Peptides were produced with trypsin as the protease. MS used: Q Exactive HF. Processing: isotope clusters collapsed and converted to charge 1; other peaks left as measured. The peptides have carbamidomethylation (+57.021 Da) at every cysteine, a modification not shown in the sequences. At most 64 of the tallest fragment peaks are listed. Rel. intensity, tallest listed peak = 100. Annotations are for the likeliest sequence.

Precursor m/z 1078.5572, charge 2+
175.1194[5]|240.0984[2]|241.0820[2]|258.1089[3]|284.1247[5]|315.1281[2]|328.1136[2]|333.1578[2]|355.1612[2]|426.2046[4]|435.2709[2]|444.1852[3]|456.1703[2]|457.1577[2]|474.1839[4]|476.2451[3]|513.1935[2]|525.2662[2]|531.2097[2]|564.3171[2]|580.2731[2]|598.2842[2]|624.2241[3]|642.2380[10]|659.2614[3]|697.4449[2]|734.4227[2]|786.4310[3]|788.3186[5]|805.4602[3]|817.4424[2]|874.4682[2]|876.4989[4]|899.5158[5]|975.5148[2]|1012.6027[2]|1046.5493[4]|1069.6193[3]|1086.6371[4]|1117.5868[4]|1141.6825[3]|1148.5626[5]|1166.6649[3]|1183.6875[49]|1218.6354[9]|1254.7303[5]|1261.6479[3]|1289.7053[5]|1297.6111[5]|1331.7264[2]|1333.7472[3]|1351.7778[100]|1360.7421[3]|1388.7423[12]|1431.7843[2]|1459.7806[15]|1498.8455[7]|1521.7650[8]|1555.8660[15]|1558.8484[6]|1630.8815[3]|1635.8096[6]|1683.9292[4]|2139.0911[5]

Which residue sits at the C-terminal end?
R = arginine.

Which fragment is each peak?
y1 +R = 175.1194 | y4 +TAE = 476.2451 | y7 +LLD = 817.4424 | y8 +G = 874.4682 | y9 +T = 975.5148 | y10 +A = 1046.5493 | y11 +A = 1117.5868 | y12 +T = 1218.6354 | y13 +I = 1331.7264 | y14 +G = 1388.7423 | y15 +A = 1459.7806 | y16 +V = 1558.8484 | b7 = 598.2842 | b7-H2O = 580.2731

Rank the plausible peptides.
ATPADAAVAGITAATGLLDTAER (0.90)

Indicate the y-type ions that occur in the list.
y1, y4, y7, y8, y9, y10, y11, y12, y13, y14, y15 and y16.